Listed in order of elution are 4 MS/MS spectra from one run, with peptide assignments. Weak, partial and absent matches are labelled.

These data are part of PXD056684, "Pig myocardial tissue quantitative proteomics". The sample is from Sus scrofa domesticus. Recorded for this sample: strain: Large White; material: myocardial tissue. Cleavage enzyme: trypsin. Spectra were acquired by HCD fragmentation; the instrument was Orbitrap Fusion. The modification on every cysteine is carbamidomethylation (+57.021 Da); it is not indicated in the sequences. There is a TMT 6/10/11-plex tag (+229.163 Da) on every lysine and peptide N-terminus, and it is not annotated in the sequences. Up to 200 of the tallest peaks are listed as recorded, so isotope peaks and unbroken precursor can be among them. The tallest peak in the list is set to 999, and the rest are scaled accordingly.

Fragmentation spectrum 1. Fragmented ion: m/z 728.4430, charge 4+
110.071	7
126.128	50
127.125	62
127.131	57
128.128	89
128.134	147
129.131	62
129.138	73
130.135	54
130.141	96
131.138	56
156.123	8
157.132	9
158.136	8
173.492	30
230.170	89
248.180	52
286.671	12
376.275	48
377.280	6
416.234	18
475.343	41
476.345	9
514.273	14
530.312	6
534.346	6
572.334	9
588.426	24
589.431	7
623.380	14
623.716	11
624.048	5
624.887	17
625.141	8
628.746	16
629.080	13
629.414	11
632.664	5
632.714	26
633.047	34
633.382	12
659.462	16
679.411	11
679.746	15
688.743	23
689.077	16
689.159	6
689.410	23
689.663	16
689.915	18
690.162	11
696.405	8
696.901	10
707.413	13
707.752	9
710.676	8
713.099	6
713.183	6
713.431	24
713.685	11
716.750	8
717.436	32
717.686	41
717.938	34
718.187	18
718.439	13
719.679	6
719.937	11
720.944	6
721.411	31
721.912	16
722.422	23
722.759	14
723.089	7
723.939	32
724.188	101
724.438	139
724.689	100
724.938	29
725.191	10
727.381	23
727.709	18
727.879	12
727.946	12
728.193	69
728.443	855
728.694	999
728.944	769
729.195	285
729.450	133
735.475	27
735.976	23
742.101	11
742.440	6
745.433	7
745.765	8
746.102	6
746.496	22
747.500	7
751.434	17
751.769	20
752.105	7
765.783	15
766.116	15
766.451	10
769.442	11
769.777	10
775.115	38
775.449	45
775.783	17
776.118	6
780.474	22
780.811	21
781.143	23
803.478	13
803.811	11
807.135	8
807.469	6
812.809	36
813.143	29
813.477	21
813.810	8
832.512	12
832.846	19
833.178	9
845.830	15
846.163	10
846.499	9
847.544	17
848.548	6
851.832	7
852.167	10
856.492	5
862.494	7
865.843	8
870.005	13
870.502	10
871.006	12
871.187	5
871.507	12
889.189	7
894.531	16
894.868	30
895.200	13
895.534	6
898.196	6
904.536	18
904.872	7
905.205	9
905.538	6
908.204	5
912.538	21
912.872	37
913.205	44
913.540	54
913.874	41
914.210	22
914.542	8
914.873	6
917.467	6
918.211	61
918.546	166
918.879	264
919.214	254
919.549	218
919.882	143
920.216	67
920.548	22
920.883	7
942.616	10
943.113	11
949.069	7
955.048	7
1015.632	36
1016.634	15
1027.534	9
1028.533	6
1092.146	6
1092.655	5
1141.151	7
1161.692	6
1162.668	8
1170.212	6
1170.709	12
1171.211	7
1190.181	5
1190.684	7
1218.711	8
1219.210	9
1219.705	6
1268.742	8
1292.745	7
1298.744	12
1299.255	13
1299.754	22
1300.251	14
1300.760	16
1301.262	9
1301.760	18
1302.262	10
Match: ADRPATGEGKPKPATSALVK
Estimated confidence: 99%
Modified residues: only the fixed ones | Explained intensity: 65% | Backbone bonds with an ion: 11 of 19
Assignments: 126.128 tag reporter; 127.125 tag reporter; 127.131 tag reporter; 128.128 tag reporter; 128.134 tag reporter; 129.131 tag reporter; 129.138 tag reporter; 130.135 tag reporter; 130.141 tag reporter; 131.138 tag reporter; 230.170 intact tag; 286.671 b3++; 376.275 y1; 377.280 y1 isotope; 416.234 b2; 475.343 y2; 476.345 y2 isotope; 514.273 b8++; 572.334 b3; 588.426 y3; 589.431 y3 isotope; 628.746 y12+++; 629.080 y12+++ isotope; 629.414 y12+++ 2nd isotope; 632.714 b12+++; 633.047 b12+++ isotope; 633.382 b12+++ 2nd isotope; 659.462 y4; 688.743 b14+++; 689.077 b14+++ isotope; 689.410 b14+++ 2nd isotope; 721.411 b10++; 721.912 b10++ isotope; 723.939 precursor-H2O++++; 724.188 precursor-NH3++++; 724.438 precursor-NH3++++ isotope; 724.689 precursor-NH3++++ 2nd isotope; 724.938 precursor-NH3++++ 3rd isotope; 728.443 precursor++++; 728.694 precursor++++ isotope; 728.944 precursor++++ 2nd isotope; 729.195 precursor++++ 3rd isotope; 735.475 y10++; 735.976 y10++ isotope; 746.496 y5; 747.500 y5 isotope; 751.434 b16+++; 751.769 b16+++ isotope; 752.105 b16+++ 2nd isotope; 775.115 b17+++; 775.449 b17+++ isotope; 775.783 b17+++ 2nd isotope; 776.118 b17+++ 3rd isotope; 780.474 y17+++; 780.811 y17+++ isotope; 781.143 y17+++ 2nd isotope; 812.809 b18+++; 813.143 b18+++ isotope; 813.477 b18+++ 2nd isotope; 813.810 b18+++ 3rd isotope; 832.512 y18+++; 832.846 y18+++ isotope; 833.178 y18+++ 2nd isotope; 845.830 b19+++; 846.163 b19+++ isotope; 846.499 b19+++ 2nd isotope; 847.544 y6; 848.548 y6 isotope; 942.616 y12++; 943.113 y12++ isotope; 1015.632 y8; 1016.634 y8 isotope; 1027.534 b8; 1028.533 b8 isotope; 1161.692 y17-NH3++; 1170.212 y17++; 1170.709 y17++ isotope; 1171.211 y17++ 2nd isotope; 1218.711 b18++; 1219.210 b18++ isotope; 1219.705 b18++ 2nd isotope

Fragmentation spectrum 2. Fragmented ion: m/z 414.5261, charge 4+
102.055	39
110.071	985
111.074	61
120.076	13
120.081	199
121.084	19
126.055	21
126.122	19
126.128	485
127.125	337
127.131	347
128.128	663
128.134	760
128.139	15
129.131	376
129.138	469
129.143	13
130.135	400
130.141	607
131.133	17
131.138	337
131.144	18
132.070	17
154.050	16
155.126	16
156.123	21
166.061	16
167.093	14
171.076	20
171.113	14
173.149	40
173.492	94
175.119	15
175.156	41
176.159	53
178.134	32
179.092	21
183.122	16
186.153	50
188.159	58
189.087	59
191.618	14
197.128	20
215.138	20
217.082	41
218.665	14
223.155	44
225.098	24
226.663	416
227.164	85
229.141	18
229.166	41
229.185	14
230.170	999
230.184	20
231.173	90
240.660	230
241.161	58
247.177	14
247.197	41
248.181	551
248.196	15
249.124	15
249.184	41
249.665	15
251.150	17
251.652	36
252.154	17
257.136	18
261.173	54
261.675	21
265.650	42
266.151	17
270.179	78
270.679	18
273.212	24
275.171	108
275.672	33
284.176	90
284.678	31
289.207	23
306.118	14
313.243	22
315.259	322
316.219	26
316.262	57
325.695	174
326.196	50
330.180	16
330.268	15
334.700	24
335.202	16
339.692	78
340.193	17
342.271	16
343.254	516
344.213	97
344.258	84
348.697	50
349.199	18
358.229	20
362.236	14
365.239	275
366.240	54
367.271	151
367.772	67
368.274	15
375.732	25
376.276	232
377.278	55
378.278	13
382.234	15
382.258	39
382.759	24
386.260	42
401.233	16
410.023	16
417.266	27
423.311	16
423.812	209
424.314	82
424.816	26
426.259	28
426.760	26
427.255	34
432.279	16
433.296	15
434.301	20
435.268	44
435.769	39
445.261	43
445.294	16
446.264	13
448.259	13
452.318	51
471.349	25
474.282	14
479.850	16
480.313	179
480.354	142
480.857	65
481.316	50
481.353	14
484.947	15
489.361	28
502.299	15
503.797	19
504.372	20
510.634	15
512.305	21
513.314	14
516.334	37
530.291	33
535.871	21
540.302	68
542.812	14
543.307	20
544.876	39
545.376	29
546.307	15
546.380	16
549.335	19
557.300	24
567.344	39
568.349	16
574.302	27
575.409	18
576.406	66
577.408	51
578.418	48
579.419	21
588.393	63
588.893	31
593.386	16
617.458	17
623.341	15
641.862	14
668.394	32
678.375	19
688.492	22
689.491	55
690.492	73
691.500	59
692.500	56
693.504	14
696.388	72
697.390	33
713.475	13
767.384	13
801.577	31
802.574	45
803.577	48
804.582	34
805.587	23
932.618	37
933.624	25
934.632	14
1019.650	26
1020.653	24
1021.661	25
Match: IHSEILKK
Estimated confidence: 99%
Modified residues: only the fixed ones | Explained intensity: 67% | Backbone bonds with an ion: 7 of 7
Assignments: 102.055 immonium E; 110.071 immonium H; 111.074 immonium H isotope; 126.122 tag reporter; 126.128 tag reporter; 127.125 tag reporter; 127.131 tag reporter; 128.128 tag reporter; 128.134 tag reporter; 128.139 tag reporter; 129.131 tag reporter; 129.138 tag reporter; 129.143 tag reporter; 130.135 tag reporter; 130.141 tag reporter; 131.133 tag reporter; 131.138 tag reporter; 131.144 tag reporter; 189.087 internal-SE-CO; 217.082 internal-SE; 225.098 internal-HS; 230.170 intact tag; 231.173 intact tag isotope; 240.660 b2++; 241.161 b2++ isotope; 275.171 b3-H2O++; 275.672 b3-H2O++ isotope; 284.176 b3++; 284.678 b3++ isotope; 315.259 a1; 316.262 a1 isotope; 339.692 b4-H2O++; 340.193 b4-H2O++ isotope; 343.254 b1; 344.258 b1 isotope; 348.697 b4++; 349.199 b4++ isotope; 367.271 y2++; 367.772 y2++ isotope; 368.274 y2++ 2nd isotope; 376.276 y1; 377.278 y1 isotope; 378.278 y1 2nd isotope; 410.023 precursor-H2O++++; 423.812 y3++; 424.314 y3++ isotope; 424.816 y3++ 2nd isotope; 452.318 a2; 471.349 internal-LK; 480.313 b2; 480.354 y4++; 480.857 y4++ isotope; 481.316 b2 isotope; 535.871 y5-H2O++; 544.876 y5++; 545.376 y5++ isotope; 549.335 b3-H2O; 567.344 b3; 568.349 b3 isotope; 588.393 y6++; 588.893 y6++ isotope; 668.394 a4; 678.375 b4-H2O; 696.388 b4; 697.390 b4 isotope; 713.475 internal-EILK

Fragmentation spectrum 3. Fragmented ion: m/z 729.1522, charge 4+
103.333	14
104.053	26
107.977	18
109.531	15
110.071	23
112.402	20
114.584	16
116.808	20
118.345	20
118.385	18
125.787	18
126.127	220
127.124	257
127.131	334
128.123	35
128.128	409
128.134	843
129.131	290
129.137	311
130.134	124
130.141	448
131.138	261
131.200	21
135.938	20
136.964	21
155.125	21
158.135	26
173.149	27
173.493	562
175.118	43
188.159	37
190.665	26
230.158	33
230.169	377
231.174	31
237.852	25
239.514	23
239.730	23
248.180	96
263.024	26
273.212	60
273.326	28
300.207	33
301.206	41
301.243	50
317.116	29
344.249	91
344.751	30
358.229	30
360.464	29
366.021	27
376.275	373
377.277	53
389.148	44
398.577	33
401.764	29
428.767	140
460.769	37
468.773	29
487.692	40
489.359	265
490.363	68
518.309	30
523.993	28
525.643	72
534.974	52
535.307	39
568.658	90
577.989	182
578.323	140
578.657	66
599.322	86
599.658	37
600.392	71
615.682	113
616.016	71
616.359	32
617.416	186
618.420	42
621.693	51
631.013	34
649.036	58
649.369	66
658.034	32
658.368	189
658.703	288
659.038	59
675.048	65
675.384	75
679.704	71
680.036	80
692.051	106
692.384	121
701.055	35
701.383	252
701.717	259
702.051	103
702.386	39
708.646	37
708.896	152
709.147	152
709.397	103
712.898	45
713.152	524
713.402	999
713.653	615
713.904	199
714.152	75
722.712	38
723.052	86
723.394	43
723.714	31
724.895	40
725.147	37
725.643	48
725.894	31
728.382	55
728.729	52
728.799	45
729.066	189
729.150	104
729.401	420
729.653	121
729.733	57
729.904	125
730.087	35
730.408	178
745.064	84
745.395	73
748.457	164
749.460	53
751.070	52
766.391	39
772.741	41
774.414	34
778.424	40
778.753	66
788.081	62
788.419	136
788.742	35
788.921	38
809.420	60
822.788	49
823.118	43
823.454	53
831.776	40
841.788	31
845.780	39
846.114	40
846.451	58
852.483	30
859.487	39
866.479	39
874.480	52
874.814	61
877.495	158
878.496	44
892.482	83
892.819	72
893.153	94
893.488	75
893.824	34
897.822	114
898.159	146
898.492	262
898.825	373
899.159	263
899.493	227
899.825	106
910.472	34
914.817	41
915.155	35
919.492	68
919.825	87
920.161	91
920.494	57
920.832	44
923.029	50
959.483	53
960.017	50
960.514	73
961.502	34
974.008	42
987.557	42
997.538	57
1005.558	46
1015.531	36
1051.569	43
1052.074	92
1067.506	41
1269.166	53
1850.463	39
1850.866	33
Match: AM[+15.9949]KDEEKMEIQEMQLK
Estimated confidence: 50%
Alternatives: AM[+15.9949]KDEEKMELQEMQLK 50%
These differ only by I and L, which have the same mass.
Assignments (top candidate): 104.053 immonium M; 126.127 tag reporter; 127.124 tag reporter; 127.131 tag reporter; 128.123 tag reporter; 128.128 tag reporter; 128.134 tag reporter; 129.131 tag reporter; 129.137 tag reporter; 130.134 tag reporter; 130.141 tag reporter; 131.138 tag reporter; 230.169 intact tag; 231.174 intact tag isotope; 273.212 a1; 301.206 b1; 376.275 y1; 377.277 y1 isotope; 460.769 b4++; 489.359 y2; 490.363 y2 isotope; 599.322 b9+++; 599.658 b9+++ isotope; 600.392 y3-NH3; 617.416 y3; 618.420 y3 isotope; 679.704 b11+++; 680.036 b11+++ isotope; 713.152 precursor-CH4SO++++; 713.402 precursor-CH4SO++++ isotope; 713.653 precursor-CH4SO++++ 2nd isotope; 713.904 precursor-CH4SO++++ 3rd isotope; 722.712 b12+++; 723.052 b12+++ isotope; 724.895 precursor-NH3++++; 725.147 precursor-NH3++++ isotope; 729.150 precursor++++; 748.457 y4; 749.460 y4 isotope; 766.391 b13+++; 822.788 y14+++; 823.118 y14+++ isotope; 823.454 y14+++ 2nd isotope; 859.487 y5-H2O; 877.495 y5; 878.496 y5 isotope; 987.557 y6-H2O; 997.538 y12++; 1005.558 y6

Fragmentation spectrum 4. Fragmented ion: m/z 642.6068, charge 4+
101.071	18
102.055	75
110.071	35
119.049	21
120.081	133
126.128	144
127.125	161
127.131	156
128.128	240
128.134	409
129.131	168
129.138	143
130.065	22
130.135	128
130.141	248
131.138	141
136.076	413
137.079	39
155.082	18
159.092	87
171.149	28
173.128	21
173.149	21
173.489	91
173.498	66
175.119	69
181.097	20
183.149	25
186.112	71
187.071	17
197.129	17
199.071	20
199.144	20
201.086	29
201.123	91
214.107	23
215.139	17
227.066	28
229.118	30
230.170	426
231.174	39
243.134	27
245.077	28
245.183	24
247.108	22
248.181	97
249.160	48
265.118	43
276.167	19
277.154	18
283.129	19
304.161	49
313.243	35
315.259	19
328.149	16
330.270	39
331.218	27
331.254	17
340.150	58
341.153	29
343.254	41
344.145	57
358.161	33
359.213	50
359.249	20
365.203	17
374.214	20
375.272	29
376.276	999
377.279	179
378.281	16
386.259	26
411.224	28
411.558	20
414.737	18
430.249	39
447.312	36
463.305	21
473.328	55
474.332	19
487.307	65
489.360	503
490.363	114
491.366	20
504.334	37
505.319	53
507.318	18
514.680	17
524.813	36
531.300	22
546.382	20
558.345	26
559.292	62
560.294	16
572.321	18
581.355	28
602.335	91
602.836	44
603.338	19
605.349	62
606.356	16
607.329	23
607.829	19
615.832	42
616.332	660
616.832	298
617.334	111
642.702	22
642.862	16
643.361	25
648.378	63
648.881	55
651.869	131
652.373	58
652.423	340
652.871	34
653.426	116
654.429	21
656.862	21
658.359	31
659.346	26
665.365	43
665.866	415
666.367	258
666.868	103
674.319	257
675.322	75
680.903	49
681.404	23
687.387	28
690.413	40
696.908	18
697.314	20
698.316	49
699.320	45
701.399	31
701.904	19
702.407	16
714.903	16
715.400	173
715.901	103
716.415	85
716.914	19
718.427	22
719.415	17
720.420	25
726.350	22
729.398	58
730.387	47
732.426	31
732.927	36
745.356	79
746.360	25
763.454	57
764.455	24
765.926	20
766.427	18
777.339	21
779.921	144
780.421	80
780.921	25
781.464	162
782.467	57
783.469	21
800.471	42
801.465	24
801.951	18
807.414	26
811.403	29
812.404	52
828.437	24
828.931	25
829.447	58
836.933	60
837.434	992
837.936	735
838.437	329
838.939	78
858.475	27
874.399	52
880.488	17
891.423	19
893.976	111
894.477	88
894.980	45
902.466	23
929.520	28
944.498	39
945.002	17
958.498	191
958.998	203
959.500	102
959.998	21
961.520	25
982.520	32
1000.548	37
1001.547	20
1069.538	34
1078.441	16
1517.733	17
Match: EAEDAEKVVEDIEYLK
Estimated confidence: 99%
Modified residues: only the fixed ones | Explained intensity: 76% | Backbone bonds with an ion: 15 of 15
Assignments: 102.055 immonium E; 126.128 tag reporter; 127.125 tag reporter; 127.131 tag reporter; 128.128 tag reporter; 128.134 tag reporter; 129.131 tag reporter; 129.138 tag reporter; 130.135 tag reporter; 130.141 tag reporter; 131.138 tag reporter; 136.076 immonium Y; 137.079 immonium Y isotope; 171.149 internal-VV-CO; 187.071 internal-DA; 199.144 internal-VV; 201.086 internal-AE; 201.123 internal-VE-CO; 215.139 internal-IE-CO; 227.066 internal-ED-H2O; 229.118 internal-VE; 230.170 intact tag; 231.174 intact tag isotope; 243.134 internal-IE; 245.077 internal-ED; 245.183 y2++; 249.160 internal-YL-CO; 277.154 internal-YL; 331.218 a1; 340.150 internal-EDI-H2O; 341.153 internal-EDI-H2O isotope; 344.145 internal-VED; 358.161 internal-EDI; 359.213 b1; 359.249 y1-NH3; 376.276 y1; 377.279 y1 isotope; 378.281 y1 2nd isotope; 430.249 b2; 487.307 internal-EK; 489.360 y2; 490.363 y2 isotope; 491.366 y2 2nd isotope; 531.300 a3; 558.345 internal-AEK; 559.292 b3; 560.294 b3 isotope; 607.329 b7-H2O++; 607.829 b7-H2O++ isotope; 616.332 b7++; 616.832 b7++ isotope; 617.334 b7++ 2nd isotope; 652.423 y3; 653.426 y3 isotope; 654.429 y3 2nd isotope; 656.862 b8-H2O++; 665.866 b8++; 666.367 b8++ isotope; 666.868 b8++ 2nd isotope; 674.319 b4; 675.322 b4 isotope; 715.400 b9++; 715.901 b9++ isotope; 745.356 b5; 746.360 b5 isotope; 763.454 y4-H2O; 764.455 y4-H2O isotope; 779.921 b10++; 780.421 b10++ isotope; 780.921 b10++ 2nd isotope; 781.464 y4; 782.467 y4 isotope; 783.469 y4 2nd isotope; 828.437 b11-H2O++; 828.931 b11-H2O++ isotope; 837.434 b11++; 837.936 b11++ isotope; 838.437 b11++ 2nd isotope; 838.939 b11++ 3rd isotope; 874.399 b6; 893.976 b12++; 894.477 b12++ isotope; 894.980 b12++ 2nd isotope; 958.498 b13++; 958.998 b13++ isotope; 959.500 b13++ 2nd isotope; 959.998 b13++ 3rd isotope